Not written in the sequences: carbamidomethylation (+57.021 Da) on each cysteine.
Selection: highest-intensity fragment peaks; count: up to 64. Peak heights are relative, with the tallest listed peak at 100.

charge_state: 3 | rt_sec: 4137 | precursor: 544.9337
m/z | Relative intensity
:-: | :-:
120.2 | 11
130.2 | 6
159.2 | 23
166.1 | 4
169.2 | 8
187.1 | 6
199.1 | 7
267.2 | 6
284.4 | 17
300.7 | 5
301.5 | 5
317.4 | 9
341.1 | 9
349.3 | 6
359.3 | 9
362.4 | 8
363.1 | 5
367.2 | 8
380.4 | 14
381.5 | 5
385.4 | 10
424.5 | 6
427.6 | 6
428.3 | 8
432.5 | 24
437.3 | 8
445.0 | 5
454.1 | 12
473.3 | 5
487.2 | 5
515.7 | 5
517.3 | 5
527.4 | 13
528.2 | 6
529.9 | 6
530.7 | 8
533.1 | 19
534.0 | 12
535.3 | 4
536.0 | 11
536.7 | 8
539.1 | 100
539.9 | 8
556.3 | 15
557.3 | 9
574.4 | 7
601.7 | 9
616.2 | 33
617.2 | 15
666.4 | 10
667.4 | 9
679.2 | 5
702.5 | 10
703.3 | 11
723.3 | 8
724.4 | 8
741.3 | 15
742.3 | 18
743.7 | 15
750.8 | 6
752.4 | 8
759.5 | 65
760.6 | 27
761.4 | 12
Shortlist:
  QGDTGDWIGTFLGHK with an M+1 precursor, fairly high, 90%
  SRSTSQLSQTESGHK, very low, 5%
Elemental formula: C73H106N20O23; Calculated mass: 1630.7740 Da; Bonds covered: 8 of 14
Fragment annotation under the best match: 539.1 -> precursor-18^3 | 759.5 -> y7 | 616.2 -> y11^2 | 760.6 -> y7 M+1 | 159.2 -> imm(W) | 284.4 -> y2 | 556.3 -> b6-18 | 743.7 -> b14^2 or y14-18^2 | 380.4 -> y7^2 | 120.2 -> imm(F) | 666.4 -> y12^2 | 702.5 -> y6 | 341.1 -> y3 | 169.2 -> b2-17 | 752.4 -> y14^2 | 574.4 -> b6 | 529.9 -> y9^2 | 267.2 -> y2-17

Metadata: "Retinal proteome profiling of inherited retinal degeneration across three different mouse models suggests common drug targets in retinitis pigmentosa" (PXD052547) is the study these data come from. Source species: Mus musculus. Sample conditions: material: retina; genotype: RhoP23H/WT heterozygous; health: retinitis pigmentosa model (autosomal dominant). Digestion enzyme: trypsin. For these measurements the instrument was Orbitrap Fusion Lumos and fragmentation was done by HCD. MS2 resolution: low (0.5 m/z tolerance).